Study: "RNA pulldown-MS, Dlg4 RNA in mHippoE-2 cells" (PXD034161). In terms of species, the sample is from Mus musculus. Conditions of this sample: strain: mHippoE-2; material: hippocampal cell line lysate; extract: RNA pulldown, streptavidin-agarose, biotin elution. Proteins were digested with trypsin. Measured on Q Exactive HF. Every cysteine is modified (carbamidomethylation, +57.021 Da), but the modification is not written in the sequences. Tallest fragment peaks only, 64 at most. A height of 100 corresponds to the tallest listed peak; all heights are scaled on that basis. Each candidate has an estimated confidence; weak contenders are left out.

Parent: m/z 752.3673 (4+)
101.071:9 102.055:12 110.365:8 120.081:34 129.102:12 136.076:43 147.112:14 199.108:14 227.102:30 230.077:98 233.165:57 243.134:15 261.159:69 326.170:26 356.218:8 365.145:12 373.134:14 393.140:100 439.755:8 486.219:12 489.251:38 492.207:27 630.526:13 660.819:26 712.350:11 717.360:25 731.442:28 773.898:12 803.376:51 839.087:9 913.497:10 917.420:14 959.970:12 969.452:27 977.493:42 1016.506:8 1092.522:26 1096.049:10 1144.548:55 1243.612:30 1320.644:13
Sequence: DNYVPEVSALDQEIIEVDPDTKEM(ox)LK
How sure: high
Formula: C130H208N30O49S
Backbone bonds with an ion: 11 of 25
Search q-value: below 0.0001
Neutral mass: 3005.440 Da
Residues the ladder does not order: D1-N2, P5-A9, D11-E13, E16-V17, P19-L25
Matched peaks:
393.140,b3
230.077,b2
136.076,imm. Y
977.493,y8
489.251,y8++
227.102,internal-PE
492.207,b4
660.819,y11++
326.170,internal-VPE
1092.522,y9
717.360,y12++
243.134,internal-EI
373.134,internal-DQE
199.108,internal-PE-CO
147.112,y1
773.898,y13++
959.970,y16++
102.055,imm. E
486.219,internal-LDQE
129.102,y1-H2O
365.145,a3
913.497,y8-CH4SO
839.087,y22+++
101.071,imm. Q
1016.506,y17++
356.218,internal-EII